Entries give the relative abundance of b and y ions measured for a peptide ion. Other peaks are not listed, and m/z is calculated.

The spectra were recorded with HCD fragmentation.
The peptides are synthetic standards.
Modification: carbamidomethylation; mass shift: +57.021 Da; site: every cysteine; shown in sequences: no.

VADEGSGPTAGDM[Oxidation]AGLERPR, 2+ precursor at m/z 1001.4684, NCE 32
> mz=175.119 | relInt=3 | ann=y1+
> mz=272.172 | relInt=27 | ann=y2+
> mz=415.182 | relInt=3 | ann=b4+
> mz=428.273 | relInt=19 | ann=y3+
> mz=616.257 | relInt=4 | ann=b7+
> mz=693.843 | relInt=8 | ann=y13++
> mz=765.870 | relInt=4 | ann=y15++
> mz=794.381 | relInt=45 | ann=y16++
> mz=798.458 | relInt=3 | ann=y7+
> mz=814.358 | relInt=3 | ann=b9+
> mz=858.902 | relInt=100 | ann=y17++
> mz=885.395 | relInt=11 | ann=b10+
> mz=916.416 | relInt=12 | ann=y18++
> mz=945.493 | relInt=58 | ann=y8+
> mz=951.934 | relInt=11 | ann=y19++
> mz=1057.443 | relInt=36 | ann=b12+

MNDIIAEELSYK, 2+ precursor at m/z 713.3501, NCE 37
> mz=147.113 | relInt=14 | ann=y1+
> mz=246.091 | relInt=31 | ann=b2+
> mz=310.176 | relInt=20 | ann=y2+
> mz=361.118 | relInt=100 | ann=b3+
> mz=397.208 | relInt=35 | ann=y3+
> mz=474.202 | relInt=7 | ann=b4+
> mz=510.292 | relInt=18 | ann=y4+
> mz=639.335 | relInt=14 | ann=y5+
> mz=768.377 | relInt=12 | ann=y6+
> mz=839.415 | relInt=35 | ann=y7+
> mz=952.499 | relInt=36 | ann=y8+
> mz=1065.583 | relInt=7 | ann=y9+
> mz=1180.610 | relInt=5 | ann=y10+
> mz=1294.652 | relInt=3 | ann=y11+

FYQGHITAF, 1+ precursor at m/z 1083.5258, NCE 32
> mz=439.198 | relInt=6 | ann=b3+
> mz=496.219 | relInt=9 | ann=b4+
> mz=588.314 | relInt=9 | ann=y5+
> mz=633.278 | relInt=100 | ann=b5+
> mz=645.336 | relInt=6 | ann=y6+
> mz=746.362 | relInt=44 | ann=b6+
> mz=847.410 | relInt=19 | ann=b7+
> mz=918.447 | relInt=17 | ann=b8+

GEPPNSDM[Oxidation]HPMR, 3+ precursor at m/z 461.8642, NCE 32
> mz=175.119 | relInt=16 | ann=y1+
> mz=187.071 | relInt=39 | ann=b2+
> mz=202.110 | relInt=19 | ann=y3++
> mz=344.157 | relInt=28 | ann=y5++
> mz=403.212 | relInt=100 | ann=y3+
> mz=445.186 | relInt=17 | ann=y7++
> mz=502.208 | relInt=18 | ann=y8++
> mz=540.271 | relInt=24 | ann=y4+
> mz=550.734 | relInt=88 | ann=y9++
> mz=599.261 | relInt=36 | ann=y10++
> mz=687.307 | relInt=12 | ann=y5+
> mz=889.365 | relInt=15 | ann=y7+

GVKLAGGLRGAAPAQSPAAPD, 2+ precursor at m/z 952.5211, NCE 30
> mz=231.098 | relInt=100 | ann=y2+
> mz=302.135 | relInt=22 | ann=y3+
> mz=398.276 | relInt=14 | ann=b4+
> mz=469.313 | relInt=10 | ann=b5+
> mz=470.225 | relInt=40 | ann=y5+
> mz=557.257 | relInt=7 | ann=y6+
> mz=674.396 | relInt=22 | ann=b15++
> mz=717.912 | relInt=43 | ann=b16++
> mz=766.439 | relInt=10 | ann=b17++
> mz=801.957 | relInt=66 | ann=b18++
> mz=837.476 | relInt=77 | ann=b19++
> mz=852.541 | relInt=7 | ann=b9+
> mz=853.405 | relInt=12 | ann=y9+
> mz=980.600 | relInt=9 | ann=b11+
> mz=1051.637 | relInt=45 | ann=b12+
> mz=1219.727 | relInt=10 | ann=b14+
> mz=1347.786 | relInt=24 | ann=b15+
> mz=1434.818 | relInt=30 | ann=b16+
> mz=1506.766 | relInt=7 | ann=y17+
> mz=1602.907 | relInt=6 | ann=b18+
> mz=1673.945 | relInt=16 | ann=b19+

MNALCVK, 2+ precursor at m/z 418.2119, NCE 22
> mz=147.113 | relInt=38 | ann=y1+
> mz=246.091 | relInt=36 | ann=b2+
> mz=246.181 | relInt=23 | ann=y2+
> mz=317.128 | relInt=7 | ann=b3+
> mz=406.212 | relInt=32 | ann=y3+
> mz=519.296 | relInt=30 | ann=y4+
> mz=590.333 | relInt=100 | ann=y5+
> mz=704.376 | relInt=89 | ann=y6+

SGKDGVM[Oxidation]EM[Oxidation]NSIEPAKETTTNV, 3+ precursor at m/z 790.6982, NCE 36
> mz=118.086 | relInt=21 | ann=y1+
> mz=145.061 | relInt=8 | ann=b2+
> mz=232.129 | relInt=41 | ann=y2+
> mz=273.156 | relInt=20 | ann=b3+
> mz=333.177 | relInt=7 | ann=y3+
> mz=388.183 | relInt=51 | ann=b4+
> mz=410.679 | relInt=15 | ann=b8++
> mz=445.204 | relInt=15 | ann=b5+
> mz=480.753 | relInt=11 | ann=y9++
> mz=484.197 | relInt=13 | ann=b9++
> mz=541.218 | relInt=17 | ann=b10++
> mz=544.273 | relInt=62 | ann=b6+
> mz=545.275 | relInt=19 | ann=y10++
> mz=584.734 | relInt=33 | ann=b11++
> mz=691.308 | relInt=23 | ann=b7+
> mz=820.351 | relInt=37 | ann=b8+
> mz=840.393 | relInt=9 | ann=y15++
> mz=863.447 | relInt=13 | ann=y8+
> mz=960.500 | relInt=100 | ann=y9+
> mz=967.386 | relInt=15 | ann=b9+
> mz=1081.429 | relInt=21 | ann=b10+
> mz=1089.542 | relInt=25 | ann=y10+
> mz=1168.461 | relInt=15 | ann=b11+
> mz=1202.626 | relInt=6 | ann=y11+
> mz=1410.588 | relInt=6 | ann=b13+

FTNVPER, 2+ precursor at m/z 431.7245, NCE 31
> mz=175.119 | relInt=17 | ann=y1+
> mz=249.123 | relInt=14 | ann=b2+
> mz=304.162 | relInt=3 | ann=y2+
> mz=358.190 | relInt=1 | ann=y6++
> mz=363.166 | relInt=10 | ann=b3+
> mz=401.214 | relInt=74 | ann=y3+
> mz=462.235 | relInt=1 | ann=b4+
> mz=500.283 | relInt=23 | ann=y4+
> mz=614.326 | relInt=100 | ann=y5+
> mz=715.373 | relInt=42 | ann=y6+

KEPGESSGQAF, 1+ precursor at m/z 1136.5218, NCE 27
> mz=541.262 | relInt=8 | ann=b5+
> mz=628.294 | relInt=4 | ann=b6+
> mz=715.326 | relInt=4 | ann=b7+
> mz=772.347 | relInt=3 | ann=b8+
> mz=879.384 | relInt=100 | ann=y9+
> mz=900.406 | relInt=12 | ann=b9+
> mz=971.443 | relInt=18 | ann=b10+
> mz=1008.427 | relInt=6 | ann=y10+

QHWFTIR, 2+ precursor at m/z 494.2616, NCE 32
> mz=175.119 | relInt=15 | ann=y1+
> mz=266.125 | relInt=5 | ann=b2+
> mz=288.203 | relInt=4 | ann=y2+
> mz=389.251 | relInt=15 | ann=y3+
> mz=430.232 | relInt=14 | ann=y6++
> mz=452.204 | relInt=2 | ann=b3+
> mz=536.319 | relInt=43 | ann=y4+
> mz=700.320 | relInt=1 | ann=b5+
> mz=722.398 | relInt=100 | ann=y5+
> mz=813.404 | relInt=1 | ann=b6+
> mz=859.457 | relInt=2 | ann=y6+

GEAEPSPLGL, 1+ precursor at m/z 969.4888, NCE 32
> mz=132.102 | relInt=1 | ann=y1+
> mz=187.071 | relInt=7 | ann=b2+
> mz=189.123 | relInt=1 | ann=y2+
> mz=258.108 | relInt=11 | ann=b3+
> mz=302.207 | relInt=5 | ann=y3+
> mz=387.151 | relInt=9 | ann=b4+
> mz=399.260 | relInt=100 | ann=y4+
> mz=484.204 | relInt=4 | ann=b5+
> mz=486.292 | relInt=10 | ann=y5+
> mz=571.236 | relInt=7 | ann=b6+
> mz=583.345 | relInt=59 | ann=y6+
> mz=668.289 | relInt=1 | ann=b7+
> mz=712.388 | relInt=2 | ann=y7+
> mz=781.373 | relInt=6 | ann=b8+
> mz=783.425 | relInt=1 | ann=y8+
> mz=838.394 | relInt=3 | ann=b9+

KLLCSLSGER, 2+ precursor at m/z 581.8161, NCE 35
> mz=175.119 | relInt=17 | ann=y1+
> mz=242.186 | relInt=10 | ann=b2+
> mz=304.162 | relInt=1 | ann=y2+
> mz=355.270 | relInt=8 | ann=b3+
> mz=361.183 | relInt=3 | ann=y3+
> mz=404.685 | relInt=2 | ann=y7++
> mz=448.215 | relInt=12 | ann=y4+
> mz=461.227 | relInt=1 | ann=y8++
> mz=515.301 | relInt=2 | ann=b4+
> mz=561.299 | relInt=9 | ann=y5+
> mz=602.333 | relInt=1 | ann=b5+
> mz=648.331 | relInt=32 | ann=y6+
> mz=715.417 | relInt=1 | ann=b6+
> mz=802.449 | relInt=1 | ann=b7+
> mz=808.362 | relInt=72 | ann=y7+
> mz=921.446 | relInt=100 | ann=y8+
> mz=988.513 | relInt=1 | ann=b9+
> mz=1034.530 | relInt=54 | ann=y9+